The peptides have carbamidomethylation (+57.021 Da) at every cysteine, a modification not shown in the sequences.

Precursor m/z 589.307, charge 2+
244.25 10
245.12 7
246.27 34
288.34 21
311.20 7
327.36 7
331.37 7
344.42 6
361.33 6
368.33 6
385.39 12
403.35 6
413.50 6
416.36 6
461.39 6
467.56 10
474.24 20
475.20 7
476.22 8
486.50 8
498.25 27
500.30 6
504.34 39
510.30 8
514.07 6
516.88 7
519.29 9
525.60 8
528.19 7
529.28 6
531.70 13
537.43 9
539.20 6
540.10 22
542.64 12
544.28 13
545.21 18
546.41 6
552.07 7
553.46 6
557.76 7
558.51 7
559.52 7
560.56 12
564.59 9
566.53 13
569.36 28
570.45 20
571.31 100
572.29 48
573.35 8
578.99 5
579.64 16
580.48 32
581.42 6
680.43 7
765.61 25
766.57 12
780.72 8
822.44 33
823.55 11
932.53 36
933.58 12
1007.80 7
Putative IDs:
1. VAGQGPAVHDAR: 0.99
Mods: none | Chemical formula: C49H80N18O16 | Calculated mass: 1176.6000 Da | Backbone bonds with an ion: 8 of 11 | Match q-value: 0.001 | Observed mass: 1176.599 Da | Cleavage: one end was not made by the enzyme | Stretches of unproven order: G3-Q4, A7-V8, A11-R12
Peak annotations: y2 (246.27), y3 (361.33), a5 (385.39), y4 (498.25), y10 2+ (504.34), b6 (510.30), y11 2+ (540.10), a7 (553.46), p-H2O 2+ (580.48), b8 (680.43), y7 (765.61), y7 isotope (766.57), y8 (822.44), y8 isotope (823.55), b10 (932.53), b10 isotope (933.58)

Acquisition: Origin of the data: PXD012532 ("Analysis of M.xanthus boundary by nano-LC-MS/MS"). Source species: Myxococcus xanthus DK 1622. Colony cells at interaction zone scraped from CTT agar, sonicated in PBS, reduced/alkylated, filter desalted, trypsin in-solution digest, ZipTip C18; nano-LC C18 (Reprosil) 120 min gradient, LTQ Orbitrap Velos Pro, DDA top10 CID. The sample: strain: DK1622; material: colony cells from interaction zone; medium: CTT agar (1.5%); pairing: wild type with wild type (non-boundary); genotype: wild type. The digesting enzyme was trypsin. Acquisition details: instrument LTQ Orbitrap Velos, fragmentation CID. Low-resolution MS/MS; allow 0.5 m/z on fragment masses.